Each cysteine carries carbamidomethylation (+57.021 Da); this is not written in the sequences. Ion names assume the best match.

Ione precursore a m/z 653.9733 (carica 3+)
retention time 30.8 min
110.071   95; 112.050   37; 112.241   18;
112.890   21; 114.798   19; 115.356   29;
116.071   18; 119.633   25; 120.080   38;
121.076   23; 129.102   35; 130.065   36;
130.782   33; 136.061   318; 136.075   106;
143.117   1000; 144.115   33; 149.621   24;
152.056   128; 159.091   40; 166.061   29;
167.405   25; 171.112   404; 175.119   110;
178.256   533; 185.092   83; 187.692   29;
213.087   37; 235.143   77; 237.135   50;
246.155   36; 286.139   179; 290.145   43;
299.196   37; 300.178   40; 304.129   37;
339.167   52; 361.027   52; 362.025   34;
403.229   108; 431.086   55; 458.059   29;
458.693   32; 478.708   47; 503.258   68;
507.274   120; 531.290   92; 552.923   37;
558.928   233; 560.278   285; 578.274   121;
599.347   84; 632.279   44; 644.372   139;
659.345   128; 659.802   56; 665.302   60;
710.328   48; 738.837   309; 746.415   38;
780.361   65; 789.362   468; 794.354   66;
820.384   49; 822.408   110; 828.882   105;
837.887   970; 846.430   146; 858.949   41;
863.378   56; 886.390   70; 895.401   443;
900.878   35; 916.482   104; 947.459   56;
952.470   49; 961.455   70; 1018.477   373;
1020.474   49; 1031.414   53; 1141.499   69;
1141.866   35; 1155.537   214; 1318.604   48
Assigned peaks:
mz,ion
175.119,y1
290.145,y2
403.229,y3
531.290,y4
644.372,y5
846.430,y7
961.455,y8
1018.477,y9
1155.537,y10
578.274,y10^2+
1318.604,y11
659.802,y11^2+
710.328,y12^2+
738.837,y13^2+
789.362,y14^2+
837.887,y15^2+
558.928,y15^3+
895.401,y16^2+
171.112,b2
286.139,b3
780.361,y14-H2O^2+
828.882,y15-H2O^2+
886.390,y16-H2O^2+
143.117,a2
185.092,int. DP-CO
213.087,int. DP
110.071,Imm-H
136.075,Imm-Y
Peptide: GIDPTGTYHGDSDLQLDR (high)
Modifications: none; Monoisotopic mass: 1958.8970 Da; Error: +0.5 ppm; Backbone bonds with an ion: 15 of 17; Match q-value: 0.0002; From protein: Tubulin beta chain (TUBB, P07437); Residues: 29-46; Species: Homo sapiens; Stretches of unproven order: G1-I2, S12-D13

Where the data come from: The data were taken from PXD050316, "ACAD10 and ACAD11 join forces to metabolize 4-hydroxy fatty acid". The sample was prepared from Homo sapiens. Experimental condition: material: cell lysate affinity pull-down; extract: anti-HA pull-down. The protease used was trypsin. The instrument in this experiment was Orbitrap Fusion Lumos; ions were fragmented by HCD.